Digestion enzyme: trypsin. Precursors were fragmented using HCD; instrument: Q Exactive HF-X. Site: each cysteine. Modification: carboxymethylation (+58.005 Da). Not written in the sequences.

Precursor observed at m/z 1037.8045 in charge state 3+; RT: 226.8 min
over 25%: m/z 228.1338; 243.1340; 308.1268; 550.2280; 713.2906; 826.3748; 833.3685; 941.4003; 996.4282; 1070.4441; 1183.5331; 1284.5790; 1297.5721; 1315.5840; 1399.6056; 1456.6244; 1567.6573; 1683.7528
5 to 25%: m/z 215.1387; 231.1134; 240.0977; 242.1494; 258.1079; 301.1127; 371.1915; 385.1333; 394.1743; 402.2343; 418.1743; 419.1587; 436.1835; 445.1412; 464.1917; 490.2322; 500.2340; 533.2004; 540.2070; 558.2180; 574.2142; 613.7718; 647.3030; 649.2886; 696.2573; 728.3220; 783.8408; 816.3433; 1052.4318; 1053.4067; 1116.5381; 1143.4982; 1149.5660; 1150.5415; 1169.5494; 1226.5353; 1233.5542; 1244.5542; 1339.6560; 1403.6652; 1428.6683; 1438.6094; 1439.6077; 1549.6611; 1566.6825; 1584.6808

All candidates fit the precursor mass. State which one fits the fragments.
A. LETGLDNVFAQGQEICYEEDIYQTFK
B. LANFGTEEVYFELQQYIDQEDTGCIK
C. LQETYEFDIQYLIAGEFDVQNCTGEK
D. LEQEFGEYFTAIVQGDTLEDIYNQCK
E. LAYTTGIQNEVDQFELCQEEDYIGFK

The answer is D.

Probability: 0.90
Ions assigned: y2 at 308.13, y3 at 436.18, y4 at 550.23, y5 at 713.29, y6 at 826.37, y7 at 941.40, y8 at 1070.44, y9 at 1183.53, y10 at 1284.58, y11 at 1399.61, y12 at 1456.62, y13 at 1584.68, y14 at 1683.75, b2 at 243.13, b3 at 371.19, b4 at 500.23, b5 at 647.30, b7 at 833.37, b8 at 996.43, b9 at 1143.50, b10 at 1244.55, b11 at 1315.58, b12 at 1428.67, y3-H2O at 418.17, y3-NH3 at 419.16, y4-NH3 at 533.20, y8-H2O at 1052.43, y12-H2O at 1438.61, y12-NH3 at 1439.61, y13-H2O at 1566.68, y13-NH3 at 1567.66, y13-H2O++ at 783.84, b7-NH3 at 816.34, b10-H2O at 1226.54, b11-H2O at 1297.57, a2 at 215.14, VQ internal at 228.13, EQ-H2O internal at 240.10, EQ internal at 258.11, QGD internal at 301.11